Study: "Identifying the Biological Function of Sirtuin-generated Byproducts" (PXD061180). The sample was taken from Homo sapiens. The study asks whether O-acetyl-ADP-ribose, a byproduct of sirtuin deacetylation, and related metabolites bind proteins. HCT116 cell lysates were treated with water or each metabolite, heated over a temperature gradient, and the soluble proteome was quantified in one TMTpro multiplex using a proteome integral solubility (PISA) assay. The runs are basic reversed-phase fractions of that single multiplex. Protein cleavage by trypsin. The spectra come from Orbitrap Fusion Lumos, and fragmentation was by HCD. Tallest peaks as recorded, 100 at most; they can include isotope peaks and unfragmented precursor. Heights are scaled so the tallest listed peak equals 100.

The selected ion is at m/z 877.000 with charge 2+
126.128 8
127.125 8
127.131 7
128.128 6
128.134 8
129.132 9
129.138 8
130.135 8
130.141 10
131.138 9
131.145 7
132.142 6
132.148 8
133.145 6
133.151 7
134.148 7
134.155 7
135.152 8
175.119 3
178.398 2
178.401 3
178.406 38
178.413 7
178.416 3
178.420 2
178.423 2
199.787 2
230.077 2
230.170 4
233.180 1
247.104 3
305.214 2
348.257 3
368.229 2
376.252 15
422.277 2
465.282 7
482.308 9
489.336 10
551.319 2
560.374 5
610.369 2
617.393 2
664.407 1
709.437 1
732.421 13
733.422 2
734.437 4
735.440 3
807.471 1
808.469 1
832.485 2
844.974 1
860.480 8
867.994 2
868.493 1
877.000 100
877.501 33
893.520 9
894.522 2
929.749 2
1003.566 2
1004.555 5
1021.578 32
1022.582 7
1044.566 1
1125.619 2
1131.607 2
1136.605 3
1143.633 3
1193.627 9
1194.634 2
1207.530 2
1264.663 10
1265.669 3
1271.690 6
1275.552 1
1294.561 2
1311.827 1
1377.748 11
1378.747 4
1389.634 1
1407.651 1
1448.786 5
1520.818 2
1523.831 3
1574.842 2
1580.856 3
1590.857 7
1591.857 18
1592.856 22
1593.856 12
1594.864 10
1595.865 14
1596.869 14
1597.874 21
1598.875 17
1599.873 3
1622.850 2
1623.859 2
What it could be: {"(tmtpro)-ALAGDQPSVQPPLR": "confident, 99%"}
Monoisotopic mass: 1751.9855 Da
Explained intensity: 65%
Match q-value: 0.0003
Source protein: Filamin-A (FLNA, P21333)
Species: Homo sapiens
Peptide ends: one end was not made by the enzyme
Stretches of unproven order: P7-S8, P11-L13
Identified fragments:
175.12,y1
482.31,y4
610.37,y5
709.44,y6
893.52,y8
1021.58,y9
1136.61,y10
1193.63,y11
1264.66,y12
1377.75,y13
376.25,b1
489.34,b2
560.37,b3
617.39,b4
732.42,b5
860.48,b6
1044.57,b8
1143.63,b9
1271.69,b10
368.23,y3-NH3
465.28,y4-NH3
1003.57,y9-H2O
1004.56,y9-NH3
1125.62,b9-H2O
348.26,a1
832.49,a6
867.99,prec-H2O^2
877.00,prec^2
305.21,cleaved tag
126.13,tag reporter
127.13,tag reporter
127.13,tag reporter
128.13,tag reporter
128.13,tag reporter
129.13,tag reporter
129.14,tag reporter
130.14,tag reporter
130.14,tag reporter
131.14,tag reporter
131.15,tag reporter
132.14,tag reporter
132.15,tag reporter
133.15,tag reporter
133.15,tag reporter
134.15,tag reporter
134.16,tag reporter
135.15,tag reporter
733.42,b5 M+1
868.49,prec-H2O^2 M+1
877.50,prec^2 M+1
894.52,y8 M+1
1022.58,y9 M+1
1194.63,y11 M+1
1265.67,y12 M+1
1378.75,y13 M+1